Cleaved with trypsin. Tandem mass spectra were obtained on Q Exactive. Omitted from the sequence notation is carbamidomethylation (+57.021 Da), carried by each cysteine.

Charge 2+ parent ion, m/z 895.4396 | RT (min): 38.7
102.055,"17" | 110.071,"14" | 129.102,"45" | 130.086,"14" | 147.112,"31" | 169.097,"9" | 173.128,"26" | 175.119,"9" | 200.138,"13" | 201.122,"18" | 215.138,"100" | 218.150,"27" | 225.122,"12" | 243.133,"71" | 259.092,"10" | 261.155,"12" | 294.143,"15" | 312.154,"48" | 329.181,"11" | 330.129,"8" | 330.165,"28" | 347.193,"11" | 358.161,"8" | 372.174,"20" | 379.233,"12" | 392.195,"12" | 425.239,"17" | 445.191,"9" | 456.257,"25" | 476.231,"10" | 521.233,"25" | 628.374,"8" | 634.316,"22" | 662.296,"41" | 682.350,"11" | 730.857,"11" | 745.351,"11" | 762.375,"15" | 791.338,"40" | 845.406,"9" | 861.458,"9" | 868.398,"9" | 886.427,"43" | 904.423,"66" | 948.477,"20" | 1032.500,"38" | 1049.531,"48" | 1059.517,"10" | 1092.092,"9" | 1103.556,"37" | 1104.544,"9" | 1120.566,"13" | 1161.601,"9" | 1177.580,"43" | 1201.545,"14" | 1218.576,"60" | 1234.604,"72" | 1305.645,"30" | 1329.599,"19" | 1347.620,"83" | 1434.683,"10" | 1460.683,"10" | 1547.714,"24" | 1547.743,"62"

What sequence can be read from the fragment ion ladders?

For precursor m/z 895.4396 and charge 2+: neutral mass 1788.865 Da.

y series, read from the C-terminus, starting from water plus a proton (19.018):
y1 147.112: +128.094 = K
y2 218.150: +71.038 = A
y3 347.193: +129.043 = E
y4 476.231: +129.038 = E
y? 662.296: +186.065 = a gap that could be W, or A + D, or E + G
y? 791.338: +129.042 = E
y? 904.423: +113.085 = L/I
y? 1103.556: +199.133 = a gap that could be A + K
y? 1218.576: +115.020 = D
y? 1347.620: +129.044 = E
y? 1547.743: +200.123 = a gap that could be L/I + S, or T + V
The gap from the last y ion to the whole peptide (MH+) is 242.13, which corresponds to a gap that could be E + L/I, or K + N

Stepping through the b ions from the N-terminus, beginning from a proton (1.007):
b2 243.133: +242.126 = a gap that could be E + L/I, or K + N
b3 330.165: +87.032 = S

From b 330.165, y 1347.620 and the neutral mass: 113.09 = L/I

What the steps support is [gap 242.126]SLED[gap 199.133]LE[gap 186.065]EEAK; they leave the rest open. Any L could be I.

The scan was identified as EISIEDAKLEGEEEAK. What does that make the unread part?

242.126: EI, 242.127 by calculation
199.133: AK, 199.132 by calculation
186.065: GE, 186.064 by calculation
Its calculated mass is 1788.863 Da, and the precursor gives 1788.865.

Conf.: 99%
Fragment assignments:
102.055: a1
129.102: y1-H2O
130.086: y1-NH3
147.112: y1
200.138: y2-H2O
201.122: y2-NH3
215.138: a2
218.150: y2
225.122: b2-H2O
243.133: b2
259.092: int EE
312.154: b3-H2O
329.181: y3-H2O
330.129: int EEA
330.165: b3
347.193: y3
358.161: int IED
425.239: b4-H2O
445.191: int SIED
476.231: y4
662.296: y6
730.857: y13++
791.338: y7
886.427: prec-H2O++
904.423: y8
1103.556: y10
1201.545: y11-NH3
1218.576: y11
1329.599: y12-H2O
1347.620: y12
1547.743: y14